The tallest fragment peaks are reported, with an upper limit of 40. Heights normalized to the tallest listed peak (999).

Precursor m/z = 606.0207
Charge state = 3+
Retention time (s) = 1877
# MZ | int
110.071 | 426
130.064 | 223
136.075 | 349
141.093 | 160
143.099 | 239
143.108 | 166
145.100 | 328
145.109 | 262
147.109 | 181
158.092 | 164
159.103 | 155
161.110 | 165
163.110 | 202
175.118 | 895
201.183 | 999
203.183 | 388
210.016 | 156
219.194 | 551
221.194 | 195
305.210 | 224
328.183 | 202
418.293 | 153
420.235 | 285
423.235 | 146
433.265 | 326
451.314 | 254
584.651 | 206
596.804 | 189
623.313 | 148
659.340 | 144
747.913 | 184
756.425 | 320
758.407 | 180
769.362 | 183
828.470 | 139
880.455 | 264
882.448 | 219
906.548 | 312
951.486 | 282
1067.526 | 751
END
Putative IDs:
1. [iTRAQ8plex]-QK[iTRAQ8plex]ASAVAEFTR 99%
Chemical formula: C66[13C]14H134N22[15N]2O23
Calculated monoisotopic mass: 1815.0464 Da
Explained intensity: 22%
Residues whose order the peaks leave open: S4-V6, A7-E8, F9-T10
Identified fragments:
158.092  y1-NH3
175.118  y1
305.210  cleaved tag
423.235  y3
433.265  b1
623.313  y5
880.455  y8
951.486  y9

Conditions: The sample was taken from Triticum aestivum. The sample: strain: near-isogenic line pair qDSI.4B.1-8; material: flag leaf; time: 7 days after anthesis; fraction: 8. Protease used: trypsin. Which instrument? Q Exactive HF.